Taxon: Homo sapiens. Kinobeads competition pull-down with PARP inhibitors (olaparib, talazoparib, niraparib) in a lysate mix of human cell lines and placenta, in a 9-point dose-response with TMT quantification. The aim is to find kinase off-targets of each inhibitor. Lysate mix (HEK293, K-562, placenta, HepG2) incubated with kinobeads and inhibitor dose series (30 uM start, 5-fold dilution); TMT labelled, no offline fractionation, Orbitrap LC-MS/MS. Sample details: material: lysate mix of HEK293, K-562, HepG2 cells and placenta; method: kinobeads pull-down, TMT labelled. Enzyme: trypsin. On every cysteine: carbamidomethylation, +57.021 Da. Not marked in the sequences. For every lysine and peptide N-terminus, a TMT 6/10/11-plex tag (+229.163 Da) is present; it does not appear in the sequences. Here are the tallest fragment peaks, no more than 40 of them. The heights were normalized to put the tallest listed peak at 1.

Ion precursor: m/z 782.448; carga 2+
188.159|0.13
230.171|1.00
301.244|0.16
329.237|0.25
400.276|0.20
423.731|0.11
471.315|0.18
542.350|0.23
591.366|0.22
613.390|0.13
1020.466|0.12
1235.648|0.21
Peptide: VAAAASCLSQK (0.99)
Molecular formula: C61[13C]8H120N16[15N]2O20S
Calculated mass: 1562.8856 Da
Matched intensity: 91%
Bond coverage: 6 of 10
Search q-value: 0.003
Source protein: G2/mitotic-specific cyclin-B2 (CCNB2, O95067)
Protein's organism: Homo sapiens
Labelled peaks:
188.159|0.13 (none)
230.171|1.00 (whole tag)
301.244|0.16 (a1)
329.237|0.25 (b1)
400.276|0.20 (b2)
423.731|0.11 (y5-H2O++)
471.315|0.18 (b3)
542.350|0.23 (b4)
591.366|0.22 (y3)
613.390|0.13 (b5)
1020.466|0.12 (none)
1235.648|0.21 (y10)